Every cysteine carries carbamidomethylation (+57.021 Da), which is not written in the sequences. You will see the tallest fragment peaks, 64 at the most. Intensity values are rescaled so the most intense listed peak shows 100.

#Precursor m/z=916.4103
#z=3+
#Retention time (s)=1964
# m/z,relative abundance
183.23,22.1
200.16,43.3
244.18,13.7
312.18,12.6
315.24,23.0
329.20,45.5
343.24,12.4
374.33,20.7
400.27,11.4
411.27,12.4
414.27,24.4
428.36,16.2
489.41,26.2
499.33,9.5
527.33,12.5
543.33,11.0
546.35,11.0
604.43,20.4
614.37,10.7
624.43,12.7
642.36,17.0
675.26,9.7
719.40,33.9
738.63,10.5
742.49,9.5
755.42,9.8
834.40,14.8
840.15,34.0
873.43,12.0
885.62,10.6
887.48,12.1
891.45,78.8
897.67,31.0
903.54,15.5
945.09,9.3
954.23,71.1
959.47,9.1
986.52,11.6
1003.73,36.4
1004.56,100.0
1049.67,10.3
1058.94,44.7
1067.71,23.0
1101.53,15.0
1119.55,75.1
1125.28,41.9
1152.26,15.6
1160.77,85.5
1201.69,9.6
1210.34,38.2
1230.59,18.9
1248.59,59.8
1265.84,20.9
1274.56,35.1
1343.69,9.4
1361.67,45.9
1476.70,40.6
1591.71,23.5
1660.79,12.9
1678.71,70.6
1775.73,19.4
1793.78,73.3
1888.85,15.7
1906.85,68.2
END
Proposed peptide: AQEVADQVLDSDDLEDLGDDDDRAK [0.99]
Mods: none
Formula: C110H175N31O51
Monoisotopic mass: 2746.2053 Da
Mass error: +1.4 ppm
Intensity explained: 83%
Bonds covered: 21 of 24
Observed mass: 2746.209 Da
Residues whose order the peaks leave open: A1-Q2, R23-K25
Peak annotations: [(1004.56, "y9"), (1160.77, "y21^2"), (891.45, "y8"), (1119.55, "y10"), (1793.78, "y16"), (954.23, "y17^2"), (1678.71, "y15"), (1906.85, "y17"), (1248.59, "y11"), (1361.67, "y12"), (329.20, "b3"), (200.16, "b2"), (1125.28, "y20^2"), (1476.70, "y13"), (1210.34, "y22^2"), (1003.73, "y18^2"), (1274.56, "y23^2"), (840.15, "y15^2"), (719.40, "y6"), (897.67, "y16^2"), (489.41, "y4"), (1591.71, "y14"), (1067.71, "y19^2"), (183.23, "b2-NH3"), (1265.84, "b23^2 or y23-H2O^2"), (374.33, "y3"), (604.43, "y5"), (1775.73, "y16-H2O"), (1230.59, "y11-H2O"), (428.36, "b4"), (1888.85, "y17-H2O"), (1101.53, "y10-H2O"), (834.40, "y7"), (1660.79, "y15-H2O"), (312.18, "b3-NH3"), (411.27, "b4-NH3"), (873.43, "y8-H2O"), (986.52, "y9-H2O"), (400.27, "a4"), (614.37, "b6"), (742.49, "b7"), (499.33, "b5"), (1343.69, "y12-H2O"), (945.09, "y17-H2O^2")]

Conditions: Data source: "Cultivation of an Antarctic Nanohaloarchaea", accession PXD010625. The sample: run type: fraction series; organism: Candidatus Nanohaloarchaeum antarcticus with Halorubrum lacusprofundi (enrichment co-culture); material: cells (whole cell protein extract); extract: SDS-PAGE gel slice, in-gel trypsin digest; fraction: gel slice below 52 kDa. Digestion enzyme: trypsin. Instrument = Orbitrap Fusion Lumos. Fragments were measured at unit resolution, so match them within 0.5 m/z.